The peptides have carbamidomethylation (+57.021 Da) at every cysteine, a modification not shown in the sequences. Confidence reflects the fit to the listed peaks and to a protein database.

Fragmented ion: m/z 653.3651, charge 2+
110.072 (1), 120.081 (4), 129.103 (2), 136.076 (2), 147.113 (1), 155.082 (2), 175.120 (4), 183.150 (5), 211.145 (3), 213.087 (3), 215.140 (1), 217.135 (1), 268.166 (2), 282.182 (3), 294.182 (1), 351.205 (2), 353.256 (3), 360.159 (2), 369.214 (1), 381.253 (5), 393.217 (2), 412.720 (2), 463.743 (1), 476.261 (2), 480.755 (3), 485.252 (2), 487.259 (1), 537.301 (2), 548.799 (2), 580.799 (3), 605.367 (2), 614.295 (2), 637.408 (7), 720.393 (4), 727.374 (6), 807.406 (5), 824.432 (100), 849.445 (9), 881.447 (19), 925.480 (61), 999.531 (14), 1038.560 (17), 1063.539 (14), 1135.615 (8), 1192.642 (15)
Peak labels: 175.120 is y1 +R; 485.252 is y3 +FY; 614.295 is y4 +E; 727.374 is y5 +L; 824.432 is y6 +P; 412.720 is y6++; 925.480 is y7 +T; 1038.560 is y8 +I; 1135.615 is y9 +P; 1192.642 is y10 +G; 268.166 is b3 +IGP; 381.253 is b4 +I; 807.406 is y6-NH3; 353.256 is a4; 155.082 is internal GP; 183.150 is internal PI-CO; 211.145 is internal PI; 215.140 is internal IT; 369.214 is internal GPIT; 487.259 is internal PLEF; 120.081 is imm F; 136.076 is imm Y
Proposed sequence: IGPITPLEFYR
Posterior probability: 99%
Modifications: none
Chemical formula: C63H96N14O16
Explained intensity: 72%
Cleavages seen: 9 of 10
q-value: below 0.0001
Taxon: Homo sapiens
Precursor neutral mass: 1304.716 Da
Likely co-fragmented peptide: FPDVEDLVM(+15.99)VK, 2+, precursor 654.33. Ions: 147.113 is y1; 360.159 is b3; 393.217 is y3; 605.367 is y5; 720.393 is y6; 849.445 is y7; 1063.539 is y9

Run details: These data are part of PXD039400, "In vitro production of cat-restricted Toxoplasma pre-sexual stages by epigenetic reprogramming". Species listed for the study: Homo sapiens and Toxoplasma gondii RH. Sample conditions: strain: RH AP2XII-1 mAID / AP2XI-2 mAID; material: infected human foreskin fibroblast cells; genotype: AP2XII-1 and AP2XI-2 conditional double knockdown (auxin-inducible degron); treatment: indole-3-acetic acid (AP2 depletion); time: 48 h; medium: DMEM with 10% fetal bovine serum. The peptides come from proteins digested with trypsin. What were the spectra measured on? Q Exactive HF.